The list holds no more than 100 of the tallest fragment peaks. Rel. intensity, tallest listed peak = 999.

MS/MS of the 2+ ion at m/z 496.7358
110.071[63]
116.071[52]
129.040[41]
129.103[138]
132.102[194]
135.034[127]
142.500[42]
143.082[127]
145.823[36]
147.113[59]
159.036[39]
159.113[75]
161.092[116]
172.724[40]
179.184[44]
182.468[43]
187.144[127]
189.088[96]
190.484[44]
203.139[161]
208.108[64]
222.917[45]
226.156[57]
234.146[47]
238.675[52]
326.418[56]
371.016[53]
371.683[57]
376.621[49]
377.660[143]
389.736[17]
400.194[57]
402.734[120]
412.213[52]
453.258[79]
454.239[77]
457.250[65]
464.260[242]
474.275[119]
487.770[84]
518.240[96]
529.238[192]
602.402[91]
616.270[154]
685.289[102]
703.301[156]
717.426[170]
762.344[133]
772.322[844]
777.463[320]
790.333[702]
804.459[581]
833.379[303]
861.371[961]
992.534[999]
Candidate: RQDESSSAL [high]
Modifications: none
Chemical formula: C38H65N13O18
Share of listed intensity explained: 44%
Backbone bonds with an ion: 6 of 8
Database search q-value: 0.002
Residues the ladder does not order: R1-D3
Annotated peaks: 132.10 -> y1; 203.14 -> y2; 400.19 -> b3; 529.24 -> b4; 616.27 -> b5; 685.29 -> b6-H2O; 703.30 -> b6; 762.34 -> a7; 772.32 -> b7-H2O; 790.33 -> b7; 833.38 -> a8; 861.37 -> b8

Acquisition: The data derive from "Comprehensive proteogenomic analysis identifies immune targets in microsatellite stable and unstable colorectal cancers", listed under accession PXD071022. Sampled organism(s): Homo sapiens. Conditions of this sample: material: primary tumor tissue (colon); clinical group: gastrointestinal stromal tumor; extract: HLA class I peptides (W6/32 immunoprecipitation). Protease digestion: not performed. Instrument used: Orbitrap Ascend.